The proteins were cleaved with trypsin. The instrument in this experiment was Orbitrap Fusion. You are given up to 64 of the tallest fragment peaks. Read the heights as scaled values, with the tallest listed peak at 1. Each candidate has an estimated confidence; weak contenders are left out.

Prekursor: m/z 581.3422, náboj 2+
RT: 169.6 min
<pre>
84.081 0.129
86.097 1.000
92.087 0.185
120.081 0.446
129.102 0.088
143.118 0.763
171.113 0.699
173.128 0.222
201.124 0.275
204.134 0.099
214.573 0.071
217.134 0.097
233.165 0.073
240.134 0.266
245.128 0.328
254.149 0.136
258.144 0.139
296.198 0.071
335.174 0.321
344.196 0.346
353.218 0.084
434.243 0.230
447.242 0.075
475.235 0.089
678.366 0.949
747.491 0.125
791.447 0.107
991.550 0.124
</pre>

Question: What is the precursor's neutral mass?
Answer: Multiplying (m/z − 1.00728) by 2 gives a neutral mass of 1160.670 Da.

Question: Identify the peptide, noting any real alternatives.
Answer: VASLLPFVMGK [99%]

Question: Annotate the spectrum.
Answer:
K-NH3 immonium	84.081
L/I immonium	86.097
F immonium	120.081
y1-H2O	129.102
a2	143.118
b2	171.113
SL-CO internal	173.128
SL internal	201.124
y2	204.134
PF-CO internal	217.134
b3-H2O	240.134
PF internal	245.128
b3	258.144
y3	335.174
PFV internal	344.196
b4-H2O	353.218
y4	434.243
PFVM internal	475.235
y6	678.366
y7	791.447

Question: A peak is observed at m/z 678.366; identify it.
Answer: Ion: y6. m/z: 678.366. Corresponds to the last 6 residues (PFVMGK), charge 1+.

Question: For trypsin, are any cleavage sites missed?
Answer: The peptide contains none.

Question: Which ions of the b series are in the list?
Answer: b2 and b3.

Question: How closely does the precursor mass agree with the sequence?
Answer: Calculation gives m/z 581.3387, hence an error of +6.1 ppm.